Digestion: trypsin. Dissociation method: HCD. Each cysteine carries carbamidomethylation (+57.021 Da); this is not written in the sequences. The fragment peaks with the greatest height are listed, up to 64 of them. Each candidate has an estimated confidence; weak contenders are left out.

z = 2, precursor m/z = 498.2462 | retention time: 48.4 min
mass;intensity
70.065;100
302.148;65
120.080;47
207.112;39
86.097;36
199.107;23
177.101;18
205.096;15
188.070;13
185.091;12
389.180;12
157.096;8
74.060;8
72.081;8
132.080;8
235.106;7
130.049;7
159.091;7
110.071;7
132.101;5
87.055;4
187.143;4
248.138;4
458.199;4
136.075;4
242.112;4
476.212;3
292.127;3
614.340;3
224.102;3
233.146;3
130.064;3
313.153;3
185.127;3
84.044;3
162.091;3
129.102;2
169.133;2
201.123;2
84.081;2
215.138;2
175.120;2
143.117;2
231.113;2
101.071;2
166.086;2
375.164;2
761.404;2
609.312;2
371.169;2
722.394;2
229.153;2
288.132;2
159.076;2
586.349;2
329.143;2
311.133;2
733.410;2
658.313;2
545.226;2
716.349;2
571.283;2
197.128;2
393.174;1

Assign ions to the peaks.
205.10 is y1+, 302.15 is y2+, 389.18 is y3+, 235.11 is b2+, 292.13 is b3+, 393.17 is b4+, 371.17 is y3-H2O+, 375.16 is b4-H2O+, 476.21 is b5-H2O+, 207.11 is a2+, 157.10 is internal SP-CO, 159.08 is internal GT, 185.09 is internal SP, 187.14 is internal TI-CO, 197.13 is internal TI-H2O, 201.12 is internal IS, 215.14 is internal TI, 70.07 is immonium P, 74.06 is immonium T, 86.10 is immonium L/I, 120.08 is immonium F, 159.09 is immonium W

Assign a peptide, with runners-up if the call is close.
  SFGTTISPW - 99%